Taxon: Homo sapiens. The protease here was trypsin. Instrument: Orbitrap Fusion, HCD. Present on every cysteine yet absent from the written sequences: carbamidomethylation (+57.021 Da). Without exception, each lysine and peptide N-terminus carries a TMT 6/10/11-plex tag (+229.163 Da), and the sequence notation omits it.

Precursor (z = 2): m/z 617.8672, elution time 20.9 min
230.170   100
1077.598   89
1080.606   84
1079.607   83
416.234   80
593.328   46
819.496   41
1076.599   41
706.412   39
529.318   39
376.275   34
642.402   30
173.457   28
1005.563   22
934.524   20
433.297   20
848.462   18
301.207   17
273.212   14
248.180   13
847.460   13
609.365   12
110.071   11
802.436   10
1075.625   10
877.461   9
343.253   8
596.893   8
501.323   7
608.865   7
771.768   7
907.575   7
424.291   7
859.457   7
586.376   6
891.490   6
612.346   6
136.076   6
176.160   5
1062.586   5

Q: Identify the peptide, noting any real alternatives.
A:
1. ADIICGK (confidence 0.99)

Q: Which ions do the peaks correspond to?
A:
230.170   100 [cleaved tag]
1077.598   89 [?]
1080.606   84 [?]
1079.607   83 [?]
416.234   80 [b2]
593.328   46 [y3]
819.496   41 [y5]
1076.599   41 [?]
706.412   39 [y4]
529.318   39 [b3]
376.275   34 [y1]
642.402   30 [b4]
173.457   28 [?]
1005.563   22 [?]
934.524   20 [y6]
433.297   20 [y2]
848.462   18 [?]
301.207   17 [b1]
273.212   14 [a1]
248.180   13 [?]
847.460   13 [?]
609.365   12 [?]
110.071   11 [?]
802.436   10 [b5]
1075.625   10 [?]
877.461   9 [?]
343.253   8 [?]
596.893   8 [?]
501.323   7 [a3]
608.865   7 [p-H2O++]
771.768   7 [?]
907.575   7 [?]
424.291   7 [?]
859.457   7 [b6]
586.376   6 [?]
891.490   6 [?]
612.346   6 [?]
136.076   6 [?]
176.160   5 [?]
1062.586   5 [?]

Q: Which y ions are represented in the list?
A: y1, y2, y3, y4, y5 and y6.

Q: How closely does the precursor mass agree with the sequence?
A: The error is +3.4 ppm, given a calculated m/z of 617.8651.

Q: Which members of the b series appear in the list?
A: b1, b2, b3, b4, b5 and b6.

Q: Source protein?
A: Dynein axonemal heavy chain 7 (DNAH7, Q8WXX0), residues 564 to 570.